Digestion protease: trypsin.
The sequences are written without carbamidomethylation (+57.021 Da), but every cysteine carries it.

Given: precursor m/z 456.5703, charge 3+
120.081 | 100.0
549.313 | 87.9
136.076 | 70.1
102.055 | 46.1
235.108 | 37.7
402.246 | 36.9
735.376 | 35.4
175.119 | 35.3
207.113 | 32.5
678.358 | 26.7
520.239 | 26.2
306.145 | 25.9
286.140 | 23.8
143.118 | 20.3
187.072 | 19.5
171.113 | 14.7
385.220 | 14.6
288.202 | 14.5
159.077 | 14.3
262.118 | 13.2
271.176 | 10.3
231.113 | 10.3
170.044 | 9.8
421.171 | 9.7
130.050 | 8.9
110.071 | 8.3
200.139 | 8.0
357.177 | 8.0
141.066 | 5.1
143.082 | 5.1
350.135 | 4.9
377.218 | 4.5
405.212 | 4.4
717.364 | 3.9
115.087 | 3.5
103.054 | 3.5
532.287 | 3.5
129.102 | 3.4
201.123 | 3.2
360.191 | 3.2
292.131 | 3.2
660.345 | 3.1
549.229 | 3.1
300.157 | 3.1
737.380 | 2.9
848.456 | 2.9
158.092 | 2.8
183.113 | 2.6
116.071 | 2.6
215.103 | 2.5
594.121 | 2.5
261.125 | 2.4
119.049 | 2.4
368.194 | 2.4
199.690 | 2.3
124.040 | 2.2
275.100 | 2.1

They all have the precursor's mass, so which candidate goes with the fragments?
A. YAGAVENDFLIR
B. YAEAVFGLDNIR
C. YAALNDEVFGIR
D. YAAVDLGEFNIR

D - YAAVDLGEFNIR. Matching b and y ions: 4 for A, 4 for B, 4 for C and 12 for D.

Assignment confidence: near certain, 99%
What each peak is: 175.119 [y1]; 288.202 [y2]; 402.246 [y3]; 549.313 [y4]; 678.358 [y5]; 735.376 [y6]; 368.194 [y6^2]; 848.456 [y7]; 235.108 [b2]; 306.145 [b3]; 405.212 [b4]; 520.239 [b5]; 158.092 [y1-17]; 271.176 [y2-17]; 385.220 [y3-17]; 532.287 [y4-17]; 660.345 [y5-18]; 717.364 [y6-18]; 207.113 [a2]; 377.218 [a4]; 115.087 [internal AA-28]; 143.082 [internal AA]; 143.118 [internal AV-28]; 159.077 [internal GE-28]; 171.113 [internal AV]; 187.072 [internal GE]; 215.103 [internal VD]; 262.118 [internal FN]; 286.140 [internal AVD]; 300.157 [internal LGE]; 357.177 [internal AAVD]; 102.055 [Imm-E]; 120.081 [Imm-F]; 136.076 [Imm-Y]